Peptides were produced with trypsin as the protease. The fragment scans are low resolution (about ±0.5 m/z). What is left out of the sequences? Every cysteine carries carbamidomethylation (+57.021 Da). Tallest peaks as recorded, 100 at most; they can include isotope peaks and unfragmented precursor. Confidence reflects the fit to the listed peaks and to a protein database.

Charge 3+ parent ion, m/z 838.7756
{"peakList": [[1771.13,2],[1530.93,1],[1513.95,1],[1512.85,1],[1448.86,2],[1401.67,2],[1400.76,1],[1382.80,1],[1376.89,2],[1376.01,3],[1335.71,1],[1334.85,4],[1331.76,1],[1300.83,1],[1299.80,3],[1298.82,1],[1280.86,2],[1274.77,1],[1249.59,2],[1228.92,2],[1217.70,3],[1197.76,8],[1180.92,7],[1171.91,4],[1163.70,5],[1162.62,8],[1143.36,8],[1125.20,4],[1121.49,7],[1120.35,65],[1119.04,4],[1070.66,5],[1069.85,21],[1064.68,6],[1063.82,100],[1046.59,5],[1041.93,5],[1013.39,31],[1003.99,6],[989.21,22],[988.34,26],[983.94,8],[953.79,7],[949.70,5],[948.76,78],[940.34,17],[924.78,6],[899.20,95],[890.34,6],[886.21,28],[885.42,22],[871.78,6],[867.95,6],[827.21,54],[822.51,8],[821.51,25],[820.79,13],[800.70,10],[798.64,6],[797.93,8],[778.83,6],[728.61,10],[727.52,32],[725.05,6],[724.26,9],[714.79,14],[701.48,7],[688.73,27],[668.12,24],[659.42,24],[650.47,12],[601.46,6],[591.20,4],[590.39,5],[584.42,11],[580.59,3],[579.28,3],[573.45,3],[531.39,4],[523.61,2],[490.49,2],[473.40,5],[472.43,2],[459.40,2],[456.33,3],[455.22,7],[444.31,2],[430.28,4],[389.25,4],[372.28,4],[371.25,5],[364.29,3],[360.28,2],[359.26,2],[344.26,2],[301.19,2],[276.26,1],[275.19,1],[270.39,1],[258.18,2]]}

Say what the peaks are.
258.18 b2-H2O; 364.29 y7^2; 371.25 b3-H2O; 389.25 b3; 430.28 y4; 472.43 b4-H2O; 473.40 b4-NH3; 531.39 y5; 601.46 b5-H2O; 650.47 b11-H2O^2; 668.12 y12^2; 701.48 b6-NH3; 714.79 b12-H2O^2 or b12-NH3^2; 724.26 y13^2; 727.52 y7; 728.61 y7 isotope; 797.93 y14^2; 885.42 b15-H2O^2; 899.20 y16^2; 940.34 y9 or y17-NH3^2; 948.76 y17^2; 1013.39 y18^2; 1063.82 y19^2; 1069.85 b19-H2O^2 or y10; 1120.35 y20^2; 1162.62 b10-H2O; 1197.76 y11; 1299.80 b11-H2O; 1300.83 b11-H2O isotope; 1334.85 y12; 1335.71 y12 isotope

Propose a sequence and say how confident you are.
QFITEVTTFLHQENVPVTAFGK[Label:13C(6)15N(2)]
Match probability: 99%

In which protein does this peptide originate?
Uncharacterized protein (NWMN_0799, A0A0H3K6Z1), residues 119 to 140.

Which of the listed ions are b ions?
b3.